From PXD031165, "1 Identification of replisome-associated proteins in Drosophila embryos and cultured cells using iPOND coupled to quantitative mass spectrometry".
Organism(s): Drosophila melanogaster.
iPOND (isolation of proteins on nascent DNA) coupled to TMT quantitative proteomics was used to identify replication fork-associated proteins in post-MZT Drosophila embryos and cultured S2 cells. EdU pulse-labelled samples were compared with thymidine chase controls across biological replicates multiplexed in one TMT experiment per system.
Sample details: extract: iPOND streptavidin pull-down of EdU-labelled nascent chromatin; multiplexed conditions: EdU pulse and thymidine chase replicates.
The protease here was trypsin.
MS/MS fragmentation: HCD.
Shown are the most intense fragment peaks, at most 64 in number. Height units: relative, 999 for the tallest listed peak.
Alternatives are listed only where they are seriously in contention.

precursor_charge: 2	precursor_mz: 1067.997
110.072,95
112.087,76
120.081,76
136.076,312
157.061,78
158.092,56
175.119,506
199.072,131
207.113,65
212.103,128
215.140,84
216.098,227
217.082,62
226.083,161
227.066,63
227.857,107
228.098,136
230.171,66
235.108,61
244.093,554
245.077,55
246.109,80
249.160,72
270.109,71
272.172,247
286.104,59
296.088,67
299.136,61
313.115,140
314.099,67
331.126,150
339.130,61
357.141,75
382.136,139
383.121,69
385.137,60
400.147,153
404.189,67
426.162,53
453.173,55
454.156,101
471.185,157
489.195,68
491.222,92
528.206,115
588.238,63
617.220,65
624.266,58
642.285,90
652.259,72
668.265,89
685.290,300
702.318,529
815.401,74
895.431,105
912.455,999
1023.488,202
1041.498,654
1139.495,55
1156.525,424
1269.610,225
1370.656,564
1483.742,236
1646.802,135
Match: NESSAYITIDEPLPNSNDR (high)
Molecular formula: C89H139N25O36
Matched intensity: 83%
Order taken from the database: N1-E2, S4-A5, P14-N15, N17-D18
Peak labels: 175.119 is y1; 404.189 is y3; 491.222 is y4; 702.318 is y6; 815.401 is y7; 912.455 is y8; 1041.498 is y9; 1156.525 is y10; 1269.610 is y11; 1370.656 is y12; 1483.742 is y13; 1646.802 is y14; 244.093 is b2; 331.126 is b3; 489.195 is b5; 652.259 is b6; 158.092 is y1-NH3; 588.238 is y5-NH3; 685.290 is y6-NH3; 895.431 is y8-NH3; 1023.488 is y9-H2O; 1139.495 is y10-NH3; 226.083 is b2-H2O; 227.066 is b2-NH3; 313.115 is b3-H2O; 314.099 is b3-NH3; 400.147 is b4-H2O; 471.185 is b5-H2O; 216.098 is a2; 624.266 is a6; 199.072 is int ES-H2O; 207.113 is int AY-CO; 212.103 is int PN; 215.140 is int IT; 217.082 is int ES; 228.098 is int SSA-H2O; 235.108 is int AY; 245.077 is int DE; 246.109 is int SSA; 299.136 is int PNS; 528.206 is int PNSND; 112.087 is immonium R-NH3; 136.076 is immonium Y